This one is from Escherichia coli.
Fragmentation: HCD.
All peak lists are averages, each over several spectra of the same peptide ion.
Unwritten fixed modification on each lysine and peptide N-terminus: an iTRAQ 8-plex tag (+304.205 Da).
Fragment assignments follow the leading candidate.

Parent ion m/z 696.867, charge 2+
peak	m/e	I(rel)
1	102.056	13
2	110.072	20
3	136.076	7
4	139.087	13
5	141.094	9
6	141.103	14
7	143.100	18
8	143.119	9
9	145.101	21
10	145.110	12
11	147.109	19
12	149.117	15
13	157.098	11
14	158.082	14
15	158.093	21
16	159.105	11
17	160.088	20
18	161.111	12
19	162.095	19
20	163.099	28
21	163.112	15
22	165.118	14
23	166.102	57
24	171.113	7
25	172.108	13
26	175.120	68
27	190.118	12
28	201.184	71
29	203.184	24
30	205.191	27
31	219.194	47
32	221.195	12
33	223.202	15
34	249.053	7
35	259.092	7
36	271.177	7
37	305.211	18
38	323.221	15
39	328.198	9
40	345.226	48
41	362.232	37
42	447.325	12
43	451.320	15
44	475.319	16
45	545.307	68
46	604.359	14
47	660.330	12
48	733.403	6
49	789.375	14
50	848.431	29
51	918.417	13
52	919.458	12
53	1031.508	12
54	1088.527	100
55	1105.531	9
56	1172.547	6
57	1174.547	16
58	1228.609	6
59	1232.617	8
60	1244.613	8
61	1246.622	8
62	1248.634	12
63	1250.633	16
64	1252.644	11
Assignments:
175.120 → y1 +R
345.226 → y3 +GL
545.307 → y5 +AE
660.330 → y6 +D
789.375 → y7 +E
918.417 → y8 +E
1031.508 → y9 +L
362.232 → b1 +G
475.319 → b2 +L
604.359 → b3 +E
733.403 → b4 +E
848.431 → b5 +D
919.458 → b6 +A
1105.531 → b8 +EG
158.093 → y1-17
271.177 → y2-17
328.198 → y3-17
447.325 → a2
102.056 → Imm-E
305.211 → intact tag
Sequence: GLEEDAEGLR (99%)
Modifications: only the fixed ones
Elemental formula: C51[13C]7H97N16[15N]O22
Intensity explained: 35%
Source protein: Aspartate aminotransferase (aspC, P00509)
Residues: 220-229